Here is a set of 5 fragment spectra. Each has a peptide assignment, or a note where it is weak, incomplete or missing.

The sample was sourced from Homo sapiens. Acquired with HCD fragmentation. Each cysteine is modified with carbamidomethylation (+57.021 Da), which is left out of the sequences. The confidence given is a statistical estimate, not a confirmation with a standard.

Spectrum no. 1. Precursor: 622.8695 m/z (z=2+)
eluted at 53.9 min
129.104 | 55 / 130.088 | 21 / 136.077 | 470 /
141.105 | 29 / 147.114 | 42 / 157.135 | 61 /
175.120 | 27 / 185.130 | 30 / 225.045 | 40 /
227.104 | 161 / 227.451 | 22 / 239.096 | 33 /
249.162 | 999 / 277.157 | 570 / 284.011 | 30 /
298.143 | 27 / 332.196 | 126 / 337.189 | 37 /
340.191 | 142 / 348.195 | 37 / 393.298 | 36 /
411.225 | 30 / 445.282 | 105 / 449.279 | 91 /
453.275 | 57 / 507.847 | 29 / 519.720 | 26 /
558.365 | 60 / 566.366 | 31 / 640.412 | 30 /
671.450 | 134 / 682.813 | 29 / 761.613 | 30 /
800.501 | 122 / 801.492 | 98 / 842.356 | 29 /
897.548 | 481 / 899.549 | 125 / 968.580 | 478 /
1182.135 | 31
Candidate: YIAPEILLGQK (prob. 99%)
PTMs: none; Monoisotopic mass: 1243.7176 Da; Error: +5.5 ppm; Explained intensity: 86%; Backbone bonds with an ion: 8 of 10; Species: Homo sapiens
Fragment assignments: 147.114 [y1], 332.196 [y3], 445.282 [y4], 558.365 [y5], 671.450 [y6], 800.501 [y7], 897.548 [y8], 449.279 [y8 2+], 968.580 [y9], 277.157 [b2], 348.195 [b3], 129.104 [y1-H2O], 130.088 [y1-NH3], 249.162 [a2], 157.135 [internal IA-CO], 185.130 [internal IA], 227.104 [internal PE], 298.143 [internal APE], 340.191 [internal PEI], 411.225 [internal IAPE], 453.275 [internal PEIL], 136.077 [imm Y]

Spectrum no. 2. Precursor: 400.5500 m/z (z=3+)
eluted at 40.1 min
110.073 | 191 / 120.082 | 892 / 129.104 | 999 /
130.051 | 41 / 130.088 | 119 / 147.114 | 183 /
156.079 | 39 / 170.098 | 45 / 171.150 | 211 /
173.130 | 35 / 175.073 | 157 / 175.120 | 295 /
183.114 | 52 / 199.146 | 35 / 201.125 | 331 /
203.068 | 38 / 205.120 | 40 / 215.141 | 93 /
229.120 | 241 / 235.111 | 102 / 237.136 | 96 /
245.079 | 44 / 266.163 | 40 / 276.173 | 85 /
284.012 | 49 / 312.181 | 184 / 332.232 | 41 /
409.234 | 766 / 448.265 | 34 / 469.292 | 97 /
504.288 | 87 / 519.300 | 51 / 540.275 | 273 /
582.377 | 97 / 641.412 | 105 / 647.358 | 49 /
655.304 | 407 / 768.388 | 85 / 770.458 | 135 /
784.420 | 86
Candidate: RFKIDMPHR (prob. 85%) / SMENRLHGKK (prob. 10%)
More than one peptide fits the precursor and some of the fragments.
PTMs: none; Monoisotopic mass: 1198.6393 Da; Error: -9.3 ppm; Explained intensity: 56%; Backbone bonds with an ion: 6 of 8; Species: Homo sapiens
Fragment assignments for the first candidate: 175.120 [y1], 312.181 [y2], 409.234 [y3], 205.120 [y3 2+], 540.275 [y4], 655.304 [y5], 768.388 [y6], 201.125 [internal ID-CO], 229.120 [internal ID], 276.173 [internal FK], 504.288 [internal FKID], 110.073 [imm H], 120.082 [imm F]

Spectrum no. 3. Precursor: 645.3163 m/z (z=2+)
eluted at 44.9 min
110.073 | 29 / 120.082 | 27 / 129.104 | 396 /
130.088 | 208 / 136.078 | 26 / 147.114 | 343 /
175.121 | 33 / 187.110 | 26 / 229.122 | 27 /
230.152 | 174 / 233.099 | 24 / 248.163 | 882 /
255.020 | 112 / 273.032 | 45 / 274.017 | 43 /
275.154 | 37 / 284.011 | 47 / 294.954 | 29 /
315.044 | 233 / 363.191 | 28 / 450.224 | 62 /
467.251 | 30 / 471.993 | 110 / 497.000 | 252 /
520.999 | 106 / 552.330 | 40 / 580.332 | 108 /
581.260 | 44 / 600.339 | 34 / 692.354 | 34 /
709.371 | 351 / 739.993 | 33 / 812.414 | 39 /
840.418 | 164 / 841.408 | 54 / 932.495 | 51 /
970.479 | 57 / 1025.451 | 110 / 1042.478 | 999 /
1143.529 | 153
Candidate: RYFLEMSDTK (prob. 99%)
PTMs: none; Monoisotopic mass: 1288.6122 Da; Error: +4.6 ppm; Explained intensity: 74%; Backbone bonds with an ion: 7 of 9; Species: Homo sapiens
Fragment assignments: 147.114 [y1], 248.163 [y2], 363.191 [y3], 450.224 [y4], 581.260 [y5], 467.251 [b3], 580.332 [b4], 709.371 [b5], 840.418 [b6], 1042.478 [b8], 1143.529 [b9], 129.104 [y1-H2O], 130.088 [y1-NH3], 230.152 [y2-H2O], 692.354 [b5-NH3], 1025.451 [b8-NH3], 120.082 [imm F], 136.078 [imm Y]

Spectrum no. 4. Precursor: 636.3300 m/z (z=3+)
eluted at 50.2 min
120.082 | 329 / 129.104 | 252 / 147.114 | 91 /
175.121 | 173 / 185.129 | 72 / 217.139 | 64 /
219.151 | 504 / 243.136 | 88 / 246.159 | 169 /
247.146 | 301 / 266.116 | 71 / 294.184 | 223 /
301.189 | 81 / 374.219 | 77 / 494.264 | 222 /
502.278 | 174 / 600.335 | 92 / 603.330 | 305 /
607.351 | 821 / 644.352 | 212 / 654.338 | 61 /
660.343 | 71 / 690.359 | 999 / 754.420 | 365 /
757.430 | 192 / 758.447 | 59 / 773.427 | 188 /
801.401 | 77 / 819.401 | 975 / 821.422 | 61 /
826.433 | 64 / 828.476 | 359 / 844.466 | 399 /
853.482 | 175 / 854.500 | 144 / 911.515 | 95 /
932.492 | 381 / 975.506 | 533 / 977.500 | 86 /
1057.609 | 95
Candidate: KLM[Oxidation]AEALAMIESTQQAR (prob. 70%) / KLMAEALAM[Oxidation]IESTQQAR (prob. 30%)
The site of the modification is ambiguous.
Species: Homo sapiens
Fragment assignments for the first candidate: 175.121 [y1], 246.159 [y2], 374.219 [y3], 502.278 [y4], 603.330 [y5], 690.359 [y6], 819.401 [y7], 932.492 [y8], 660.343 [b6], 773.427 [b7], 844.466 [b8], 975.506 [b9], 801.401 [y7-H2O], 911.515 [b9-CH4SO], 185.129 [internal AL], 243.136 [internal IE]

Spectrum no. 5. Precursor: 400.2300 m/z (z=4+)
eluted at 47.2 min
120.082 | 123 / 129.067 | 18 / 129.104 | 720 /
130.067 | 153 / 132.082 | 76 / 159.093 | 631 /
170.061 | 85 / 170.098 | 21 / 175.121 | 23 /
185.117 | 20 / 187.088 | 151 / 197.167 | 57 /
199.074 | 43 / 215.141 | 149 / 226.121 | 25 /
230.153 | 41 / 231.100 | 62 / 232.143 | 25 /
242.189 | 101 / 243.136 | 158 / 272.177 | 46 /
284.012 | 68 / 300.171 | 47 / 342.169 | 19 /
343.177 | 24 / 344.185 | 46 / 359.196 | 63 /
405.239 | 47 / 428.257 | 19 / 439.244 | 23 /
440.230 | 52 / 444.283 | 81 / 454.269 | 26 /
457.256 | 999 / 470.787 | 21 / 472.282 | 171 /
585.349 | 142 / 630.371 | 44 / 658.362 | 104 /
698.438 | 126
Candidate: KTEIWLELKPQGR (prob. 90%)
PTMs: none; Monoisotopic mass: 1596.8988 Da; Error: -4.9 ppm; Explained intensity: 66%; Backbone bonds with an ion: 9 of 12; Species: Homo sapiens
Fragment assignments: 175.121 [y1], 232.143 [y2], 457.256 [y4], 585.349 [y5], 698.438 [y6], 470.787 [y8 2+], 230.153 [b2], 359.196 [b3], 472.282 [b4], 658.362 [b5], 343.177 [y3-NH3], 439.244 [y4-H2O], 440.230 [y4-NH3], 405.239 [y7-H2O 2+], 342.169 [b3-NH3], 454.269 [b4-H2O], 444.283 [a4], 630.371 [a5], 215.141 [internal EI-CO], 226.121 [internal PQ], 231.100 [internal TE], 242.189 [internal LK], 243.136 [internal EI], 344.185 [internal TEI], 159.093 [imm W]